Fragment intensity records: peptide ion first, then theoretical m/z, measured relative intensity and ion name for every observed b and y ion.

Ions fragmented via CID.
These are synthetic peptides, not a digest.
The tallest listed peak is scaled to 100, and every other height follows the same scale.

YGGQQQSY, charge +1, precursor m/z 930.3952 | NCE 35
269.113 : 2 (y2)
278.114 : 2 (b3)
397.172 : 4 (y3)
406.172 : 33 (b4)
525.230 : 19 (y4)
534.231 : 75 (b5)
653.289 : 6 (y5)
662.289 : 100 (b6)
710.310 : 15 (y6)
749.321 : 98 (b7)
767.332 : 11 (y7)

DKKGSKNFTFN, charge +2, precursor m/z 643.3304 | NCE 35
244.129 : 13 (b2)
280.129 : 9 (y2)
372.224 : 4 (b3)
381.177 : 2 (y3)
429.246 : 3 (b4)
453.246 : 4 (b8++)
457.722 : 1 (y8++)
503.769 : 6 (b9++)
516.278 : 5 (b5)
521.769 : 32 (y9++)
528.245 : 7 (y4)
577.304 : 100 (b10++)
585.817 : 73 (y10++)
758.416 : 4 (b7)
770.383 : 11 (y6)
857.415 : 10 (y7)
905.484 : 12 (b8)
914.437 : 38 (y8)
1006.532 : 11 (b9)
1042.532 : 29 (y9)
1153.600 : 6 (b10)

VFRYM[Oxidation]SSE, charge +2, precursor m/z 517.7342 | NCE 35
148.060 : 10 (y1)
235.092 : 25 (y2)
247.144 : 27 (b2)
283.658 : 4 (b4++)
322.124 : 25 (y3)
357.176 : 8 (b5++)
394.666 : 12 (y6++)
400.692 : 8 (b6++)
403.245 : 50 (b3)
444.208 : 69 (b7++)
468.200 : 6 (y7++)
469.160 : 8 (y4)
566.309 : 10 (b4)
632.223 : 21 (y5)
713.344 : 81 (b5)
788.324 : 100 (y6)
800.376 : 42 (b6)
887.408 : 63 (b7)
935.393 : 12 (y7)

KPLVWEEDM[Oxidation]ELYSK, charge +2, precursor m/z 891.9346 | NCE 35
339.239 : 4 (b3)
397.208 : 11 (y3)
438.307 : 21 (b4)
510.292 : 15 (y4)
515.724 : 2 (y8++)
572.771 : 3 (b9++)
580.245 : 2 (y9++)
624.387 : 15 (b5)
639.335 : 5 (y5)
673.284 : 4 (y10++)
693.834 : 3 (b11++)
722.819 : 11 (y11++)
753.429 : 15 (b6)
775.366 : 3 (b12++)
779.361 : 3 (y12++)
786.370 : 25 (y6)
818.882 : 7 (b13++)
827.887 : 42 (y13++)
882.472 : 100 (b7)
901.397 : 7 (y7)
997.499 : 28 (b8)
1030.440 : 14 (y8)
1144.534 : 3 (b9)
1159.482 : 22 (y9)
1273.577 : 11 (b10)
1345.562 : 43 (y10)
1386.661 : 15 (b11)
1444.630 : 18 (y11)
1549.724 : 11 (b12)
1557.714 : 10 (y12)
1636.756 : 4 (b13)
1654.767 : 8 (y13)

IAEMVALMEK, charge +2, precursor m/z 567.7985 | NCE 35
185.128 : 21 (b2)
276.155 : 8 (y2)
314.171 : 20 (b3)
407.196 : 36 (y3)
411.217 : 1 (y7++)
445.212 : 16 (b4)
475.738 : 10 (y8++)
511.256 : 2 (y9++)
520.280 : 32 (y4)
544.280 : 37 (b5)
591.317 : 64 (y5)
615.317 : 20 (b6)
690.385 : 47 (y6)
728.401 : 19 (b7)
821.426 : 43 (y7)
859.442 : 17 (b8)
950.469 : 100 (y8)
988.484 : 11 (b9)
1021.506 : 18 (y9)

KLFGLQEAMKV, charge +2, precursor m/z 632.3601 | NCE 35
242.186 : 5 (b2)
246.181 : 14 (y2)
377.222 : 6 (y3)
389.255 : 5 (b3)
409.726 : 2 (y7++)
444.253 : 5 (b8++)
446.276 : 5 (b4)
448.259 : 10 (y4)
509.773 : 3 (b9++)
511.771 : 1 (y9++)
559.360 : 20 (b5)
568.313 : 5 (y10++)
573.821 : 13 (b10++)
577.301 : 8 (y5)
687.419 : 10 (b6)
705.360 : 7 (y6)
816.461 : 12 (b7)
818.444 : 5 (y7)
875.466 : 20 (y8)
887.499 : 23 (b8)
1018.539 : 100 (b9)
1022.534 : 50 (y9)
1135.618 : 30 (y10)
1146.634 : 3 (b10)

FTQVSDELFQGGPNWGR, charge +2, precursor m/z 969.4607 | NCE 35
377.182 : 5 (b3)
418.220 : 8 (y3)
476.250 : 6 (b4)
532.263 : 2 (y4)
563.282 : 28 (b5)
566.288 : 4 (y10++)
629.315 : 34 (y5)
630.810 : 8 (y11++)
678.309 : 10 (b6)
686.337 : 37 (y6)
688.323 : 28 (y12++)
731.839 : 7 (y13++)
743.358 : 100 (y7)
781.373 : 13 (y14++)
807.352 : 16 (b7)
845.403 : 12 (y15++)
871.417 : 57 (y8)
895.926 : 8 (y16++)
920.436 : 54 (b8)
1018.485 : 59 (y9)
1067.504 : 34 (b9)
1131.569 : 30 (y10)
1195.563 : 31 (b10)
1252.584 : 37 (b11)
1260.612 : 18 (y11)
1309.606 : 17 (b12)
1375.639 : 10 (y12)
1406.659 : 8 (b13)
1462.671 : 34 (y13)
1520.702 : 10 (b14)
1561.739 : 6 (y14)
1689.798 : 4 (y15)
1706.781 : 16 (b15)
1763.802 : 5 (b16)
1790.846 : 4 (y16)

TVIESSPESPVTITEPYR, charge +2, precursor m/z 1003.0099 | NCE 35
435.235 : 38 (y3)
443.250 : 6 (b4)
530.282 : 4 (b5)
564.278 : 16 (y4)
581.809 : 12 (y10++)
617.314 : 12 (b6)
665.325 : 56 (y5)
694.856 : 2 (y12++)
714.367 : 2 (b7)
738.372 : 2 (y13++)
778.409 : 13 (y6)
781.888 : 4 (y14++)
843.409 : 5 (b8)
846.410 : 9 (y15++)
879.457 : 24 (y7)
902.952 : 14 (y16++)
930.441 : 13 (b9)
1027.494 : 2 (b10)
1075.578 : 37 (y9)
1126.563 : 12 (b11)
1162.610 : 19 (y10)
1227.610 : 6 (b12)
1291.653 : 3 (y11)
1340.694 : 15 (b13)
1388.706 : 100 (y12)
1441.742 : 6 (b14)
1475.738 : 17 (y13)
1562.770 : 13 (y14)
1570.785 : 21 (b15)
1691.812 : 3 (y15)
1830.901 : 2 (b17)